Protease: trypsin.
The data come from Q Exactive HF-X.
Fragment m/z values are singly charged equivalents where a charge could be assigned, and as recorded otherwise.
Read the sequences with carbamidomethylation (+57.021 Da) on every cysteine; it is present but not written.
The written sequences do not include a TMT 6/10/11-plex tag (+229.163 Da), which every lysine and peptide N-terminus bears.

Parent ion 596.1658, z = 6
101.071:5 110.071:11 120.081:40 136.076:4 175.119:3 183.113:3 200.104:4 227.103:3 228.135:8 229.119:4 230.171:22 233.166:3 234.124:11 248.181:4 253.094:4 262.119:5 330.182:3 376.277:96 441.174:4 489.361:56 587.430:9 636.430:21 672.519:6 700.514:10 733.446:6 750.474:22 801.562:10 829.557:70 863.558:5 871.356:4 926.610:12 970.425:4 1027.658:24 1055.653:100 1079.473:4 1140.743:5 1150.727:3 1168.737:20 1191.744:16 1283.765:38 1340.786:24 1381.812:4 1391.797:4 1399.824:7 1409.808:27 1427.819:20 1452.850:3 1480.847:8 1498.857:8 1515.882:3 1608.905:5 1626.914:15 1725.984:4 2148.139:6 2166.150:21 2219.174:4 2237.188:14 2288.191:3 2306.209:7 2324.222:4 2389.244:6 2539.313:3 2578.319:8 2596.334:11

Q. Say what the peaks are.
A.
- y(1), 376.277
- y(2), 489.361
- y(3), 636.430
- y(4), 750.474
- y(5), 863.558
- b(1), 587.430
- b(2), 700.514
- b(3), 829.557
- b(4), 926.610
- b(5), 1055.653
- b(6), 1168.737
- b(7), 1283.765
- b(8), 1340.786
- b(9), 1427.819
- b(10), 1498.857
- b(11), 1626.914
- b(12), 1725.984
- b(16), 2166.150
- b(17), 2237.188
- b(18), 2324.222
- b(20), 2539.313
- b(21), 2596.334
- y(4)-NH3, 733.446
- b(6)-H2O, 1150.727
- b(9)-H2O, 1409.808
- b(10)-H2O, 1480.847
- b(11)-H2O, 1608.905
- b(16)-H2O, 2148.139
- b(17)-H2O, 2219.174
- b(18)-H2O, 2306.209
- b(21)-H2O, 2578.319
- a(2), 672.519
- a(3), 801.562
- a(5), 1027.658
- a(6), 1140.743
- a(9), 1399.824
- int AQ, 200.104
- int EP, 227.103
- int QV, 228.135
- int LD, 229.119
- int NF-CO, 234.124
- int HD, 253.094
- int NF, 262.119
- int TSHD, 441.174
- immonium Q, 101.071
- immonium H, 110.071
- immonium F, 120.081
- cleaved tag, 230.171

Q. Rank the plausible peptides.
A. KIEPELDGSAQVTSHDASTNGLINFIK
Confidence in the match: secure, 99%